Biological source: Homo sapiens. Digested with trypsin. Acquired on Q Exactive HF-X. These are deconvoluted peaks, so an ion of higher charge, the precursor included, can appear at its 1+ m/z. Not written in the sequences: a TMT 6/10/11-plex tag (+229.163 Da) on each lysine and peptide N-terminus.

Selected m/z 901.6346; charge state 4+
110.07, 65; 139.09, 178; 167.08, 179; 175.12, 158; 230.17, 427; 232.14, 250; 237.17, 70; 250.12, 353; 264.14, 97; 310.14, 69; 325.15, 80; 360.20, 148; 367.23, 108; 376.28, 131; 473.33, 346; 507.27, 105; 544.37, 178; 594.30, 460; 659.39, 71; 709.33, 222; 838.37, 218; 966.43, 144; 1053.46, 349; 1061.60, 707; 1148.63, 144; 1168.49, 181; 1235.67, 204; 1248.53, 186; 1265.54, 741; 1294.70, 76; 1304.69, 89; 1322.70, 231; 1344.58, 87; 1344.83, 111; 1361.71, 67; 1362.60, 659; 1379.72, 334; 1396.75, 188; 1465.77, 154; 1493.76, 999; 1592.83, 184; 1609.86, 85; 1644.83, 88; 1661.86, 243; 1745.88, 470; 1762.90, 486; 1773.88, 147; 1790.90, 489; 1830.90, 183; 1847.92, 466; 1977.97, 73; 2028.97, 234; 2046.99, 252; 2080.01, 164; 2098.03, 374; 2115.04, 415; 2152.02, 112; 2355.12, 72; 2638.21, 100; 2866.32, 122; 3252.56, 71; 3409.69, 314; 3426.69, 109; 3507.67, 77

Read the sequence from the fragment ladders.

The precursor's neutral mass is 3602.509 Da, given m/z 901.6346 and charge 4+.

y series from the C-terminal end, starting value H2O + H+ (19.018):
y1 175.12: +156.10 = R
y2 232.14: +57.02 = G
y3 360.20: +128.06 = Q
y4 507.27: +147.07 = F
y5 594.30: +87.03 = S
y6 709.33: +115.03 = D
y7 838.37: +129.04 = E
y8 966.43: +128.06 = Q
y9 1053.46: +87.03 = S
y10 1168.49: +115.03 = D
y11 1265.54: +97.05 = P
y12 1362.60: +97.06 = P
Intact peptide (MH+) less the final y ion: 2240.92 = a gap that this step does not resolve

b ladder, starting at 1.007 for a proton, read from the N-terminus:
b 1061.60: +1060.59 = a gap that this step does not resolve
b 1148.63: +87.03 = S
b 1235.67: +87.04 = S
b 1322.70: +87.03 = S
b 1379.72: +57.02 = G
b 1493.76: +114.04 = N
b 1592.83: +99.07 = V

Between the cleavages of b 1592.83 and y 1362.60, by the precursor mass: 649.09 = a gap that this step does not resolve

Sequence with mass gaps: [1060.59 Da]SSSGNV[649.09 Da]PPDSQEDSFQGR.

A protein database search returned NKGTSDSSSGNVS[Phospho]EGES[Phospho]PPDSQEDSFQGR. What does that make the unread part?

The gap of 1060.59 is [TMT6plex]-NK[TMT6plex]GTSD, calculated 1060.592.
The gap of 649.09 is S[Phospho]EGES[Phospho], calculated 649.103.
The peptide's calculated mass is 3602.509 Da.

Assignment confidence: secure, 99%
Matched peaks: y1 175.12 | y2 232.14 | y3 360.20 | y4 507.27 | y5 594.30 | y6 709.33 | y7 838.37 | y8 966.43 | y9 1053.46 | y10 1168.49 | y11 1265.54 | y12 1362.60 | b6 1061.60 | b7 1148.63 | b8 1235.67 | b9 1322.70 | b10 1379.72 | b11 1493.76 | b12 1592.83 | y11-NH3 1248.53 | y12-H2O 1344.58 | b9-H2O 1304.69 | b10-H2O 1361.71 | b13-H3PO4 1661.86 | b14-H3PO4 1790.90 | b15-H3PO4 1847.92 | a9 1294.70 | a11 1465.77 | int PPD 310.14 | whole tag 230.17